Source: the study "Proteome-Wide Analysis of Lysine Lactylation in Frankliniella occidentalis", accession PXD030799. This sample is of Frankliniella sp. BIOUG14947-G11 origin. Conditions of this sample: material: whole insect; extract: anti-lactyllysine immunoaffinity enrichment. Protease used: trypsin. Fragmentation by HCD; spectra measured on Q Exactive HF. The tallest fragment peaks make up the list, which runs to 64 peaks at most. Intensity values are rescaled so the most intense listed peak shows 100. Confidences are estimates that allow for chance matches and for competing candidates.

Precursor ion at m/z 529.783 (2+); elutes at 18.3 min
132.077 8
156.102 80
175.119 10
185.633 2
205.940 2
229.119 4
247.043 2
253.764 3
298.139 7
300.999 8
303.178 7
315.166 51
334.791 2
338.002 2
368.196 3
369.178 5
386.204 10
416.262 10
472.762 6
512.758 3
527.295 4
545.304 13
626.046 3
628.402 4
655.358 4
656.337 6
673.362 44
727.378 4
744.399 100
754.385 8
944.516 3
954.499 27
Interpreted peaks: 175.119 y1; 303.178 y2; 416.262 y3; 545.304 y4; 673.362 y5; 744.399 y6; 944.516 y7; 472.762 y7^2; 315.166 b2; 386.204 b3; 527.295 y4-18; 655.358 y5-18; 656.337 y5-17; 727.378 y6-17; 298.139 b2-17; 368.196 b3-18; 369.178 b3-17
First choice: NK[Lactyl]AQELQR
P(correct): 0.90
Mods: lactylation on K2
Explained intensity: 64%
Stretches of unproven order: none